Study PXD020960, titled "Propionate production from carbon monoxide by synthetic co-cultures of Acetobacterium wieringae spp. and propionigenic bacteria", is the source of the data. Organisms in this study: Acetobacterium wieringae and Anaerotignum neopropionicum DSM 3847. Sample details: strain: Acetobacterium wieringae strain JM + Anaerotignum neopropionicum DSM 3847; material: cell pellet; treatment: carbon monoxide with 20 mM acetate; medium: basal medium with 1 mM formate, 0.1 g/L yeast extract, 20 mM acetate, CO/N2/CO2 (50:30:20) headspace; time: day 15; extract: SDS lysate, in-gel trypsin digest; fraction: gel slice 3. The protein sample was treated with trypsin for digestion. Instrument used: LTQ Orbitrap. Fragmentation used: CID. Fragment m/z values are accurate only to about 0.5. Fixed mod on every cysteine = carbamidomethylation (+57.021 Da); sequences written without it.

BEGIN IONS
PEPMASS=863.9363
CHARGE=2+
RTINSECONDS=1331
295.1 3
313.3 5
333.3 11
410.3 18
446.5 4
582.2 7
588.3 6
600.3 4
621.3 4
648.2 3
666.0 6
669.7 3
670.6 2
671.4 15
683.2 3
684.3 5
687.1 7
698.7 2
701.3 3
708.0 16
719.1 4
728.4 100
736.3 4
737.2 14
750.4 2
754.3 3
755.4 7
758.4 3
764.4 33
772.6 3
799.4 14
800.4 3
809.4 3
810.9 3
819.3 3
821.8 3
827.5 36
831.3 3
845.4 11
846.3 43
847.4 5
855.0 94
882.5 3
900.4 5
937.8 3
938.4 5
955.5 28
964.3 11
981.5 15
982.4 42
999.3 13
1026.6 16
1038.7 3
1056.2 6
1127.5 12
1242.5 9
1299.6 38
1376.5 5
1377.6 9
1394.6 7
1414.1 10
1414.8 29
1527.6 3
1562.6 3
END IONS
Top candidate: QAIDGDTAQVGPQIGEK
Estimated confidence: 0.99
Not ruled out: none
Calculated monoisotopic mass: 1725.8533 Da; Precursor error: +2.7 ppm; Neutral mass: 1725.858 Da
Annotation: 295.1 b3-H2O+, 313.3 b3+, 333.3 y3+, 410.3 b4-H2O+, 446.5 y4+, 582.2 b6-H2O+, 600.3 b6+, 671.4 y6+, 683.2 b7-H2O+, 684.3 b7-NH3+, 701.3 b7+, 708.0 y14++, 728.4 y7+, 754.3 b8-H2O+, 764.4 y15++, 809.4 y8-H2O+, 827.5 y8+, 855.0 p-H2O++, 882.5 b9-H2O+, 900.4 b9+, 938.4 y9-NH3+, 955.5 y9+, 981.5 b10-H2O+, 982.4 b10-NH3+, 999.3 b10+, 1026.6 y10+, 1127.5 y11+, 1242.5 y12+, 1299.6 y13+, 1377.6 b14-NH3+, 1394.6 b14+, 1414.8 y14+, 1527.6 y15+, 1562.6 b16-H2O+